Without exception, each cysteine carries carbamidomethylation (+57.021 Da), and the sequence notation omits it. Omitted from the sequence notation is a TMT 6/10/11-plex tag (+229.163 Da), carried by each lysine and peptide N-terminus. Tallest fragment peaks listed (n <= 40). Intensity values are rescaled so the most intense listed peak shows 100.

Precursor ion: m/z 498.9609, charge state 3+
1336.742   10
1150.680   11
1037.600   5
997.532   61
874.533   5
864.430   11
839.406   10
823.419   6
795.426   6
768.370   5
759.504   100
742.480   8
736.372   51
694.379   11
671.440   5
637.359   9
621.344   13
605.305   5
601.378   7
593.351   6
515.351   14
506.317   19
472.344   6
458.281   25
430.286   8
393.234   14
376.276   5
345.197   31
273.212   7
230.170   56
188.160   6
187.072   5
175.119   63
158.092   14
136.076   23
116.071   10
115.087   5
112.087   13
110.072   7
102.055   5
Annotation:
175.119,y1+ +R
759.504,y5+
874.533,y6+ +D
1037.600,y7+ +Y
1150.680,y8+ +L
345.197,b1+ +D
458.281,b2+ +L
621.344,b3+ +Y
736.372,b4+ +D
864.430,b6+ +AG
158.092,y1-NH3+
515.351,y2-NH3+
671.440,y4-NH3+
742.480,y5-NH3+
430.286,a2+
593.351,a3+
187.072,int(DA)
112.087,immonium R-NH3
136.076,immonium Y
230.170,intact tag
Candidate sequences:
1) DLYDAGVKR: 0.99
Molecular formula: C61[13C]8H113N15[15N]2O19 | Calculated monoisotopic mass: 1493.8608 Da | Intensity explained: 69% | Bond coverage: 6 of 8 | Neutral mass: 1493.861 Da

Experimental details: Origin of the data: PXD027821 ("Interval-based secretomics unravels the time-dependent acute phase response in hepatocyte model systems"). Sample from Homo sapiens. Secretomes dried, processed by SP3, digested with trypsin/LysC, TMT-labelled, pooled, high-pH reversed-phase fractionated into 8 fractions; nanoLC C18 50 cm, DDA on Q Exactive Plus or Orbitrap Fusion Lumos. Sample conditions: material: secretome (cell culture supernatant). The digest was prepared with trypsin.